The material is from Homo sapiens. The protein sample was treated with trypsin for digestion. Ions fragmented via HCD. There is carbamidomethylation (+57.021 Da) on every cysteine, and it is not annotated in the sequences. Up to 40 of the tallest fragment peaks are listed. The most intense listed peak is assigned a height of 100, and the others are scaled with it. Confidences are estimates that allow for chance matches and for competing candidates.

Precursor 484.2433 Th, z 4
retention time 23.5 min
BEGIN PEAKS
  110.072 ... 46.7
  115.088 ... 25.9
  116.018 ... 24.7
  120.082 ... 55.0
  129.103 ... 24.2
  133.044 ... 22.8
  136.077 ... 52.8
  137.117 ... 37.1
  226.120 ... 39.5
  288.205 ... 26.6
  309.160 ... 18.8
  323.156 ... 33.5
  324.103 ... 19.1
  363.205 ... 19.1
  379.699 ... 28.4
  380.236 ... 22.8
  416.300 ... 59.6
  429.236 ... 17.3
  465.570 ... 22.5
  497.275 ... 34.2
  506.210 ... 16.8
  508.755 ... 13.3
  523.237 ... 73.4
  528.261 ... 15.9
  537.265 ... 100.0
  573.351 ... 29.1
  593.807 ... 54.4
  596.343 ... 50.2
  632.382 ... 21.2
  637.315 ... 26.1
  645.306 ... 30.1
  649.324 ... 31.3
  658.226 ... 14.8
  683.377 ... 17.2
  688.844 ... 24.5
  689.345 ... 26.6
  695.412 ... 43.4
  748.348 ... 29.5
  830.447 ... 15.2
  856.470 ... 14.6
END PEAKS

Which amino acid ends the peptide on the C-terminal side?
Lysine, written K.

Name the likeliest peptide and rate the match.
KAYCPQIGCSHTDIRK (0.99)

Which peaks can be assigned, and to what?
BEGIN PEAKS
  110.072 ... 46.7 Imm-H
  115.088 ... 25.9 unknown
  116.018 ... 24.7 unknown
  120.082 ... 55.0 unknown
  129.103 ... 24.2 y1-H2O
  133.044 ... 22.8 Imm-C(cam)
  136.077 ... 52.8 Imm-Y
  137.117 ... 37.1 unknown
  226.120 ... 39.5 int PQ
  288.205 ... 26.6 unknown
  309.160 ... 18.8 unknown
  323.156 ... 33.5 unknown
  324.103 ... 19.1 int YC
  363.205 ... 19.1 b3
  379.699 ... 28.4 unknown
  380.236 ... 22.8 unknown
  416.300 ... 59.6 y3
  429.236 ... 17.3 unknown
  465.570 ... 22.5 unknown
  497.275 ... 34.2 unknown
  506.210 ... 16.8 b4-NH3
  508.755 ... 13.3 y8^2+
  523.237 ... 73.4 b4
  528.261 ... 15.9 y9-H2O^2+
  537.265 ... 100.0 y9^2+
  573.351 ... 29.1 unknown
  593.807 ... 54.4 y10^2+
  596.343 ... 50.2 unknown
  632.382 ... 21.2 y5
  637.315 ... 26.1 unknown
  645.306 ... 30.1 unknown
  649.324 ... 31.3 y11-NH3^2+
  658.226 ... 14.8 unknown
  683.377 ... 17.2 unknown
  688.844 ... 24.5 unknown
  689.345 ... 26.6 unknown
  695.412 ... 43.4 unknown
  748.348 ... 29.5 b6
  830.447 ... 15.2 unknown
  856.470 ... 14.6 y7
END PEAKS

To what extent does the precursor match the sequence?
Calculated m/z 484.2397 implies an error of +7.4 ppm.

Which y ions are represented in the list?
y3, y5, y7, y8, y9 and y10.

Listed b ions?
b3, b4 and b6.

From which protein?
E3 SUMO-protein ligase NSE2 (NSMCE2, Q96MF7), residues 207 to 222.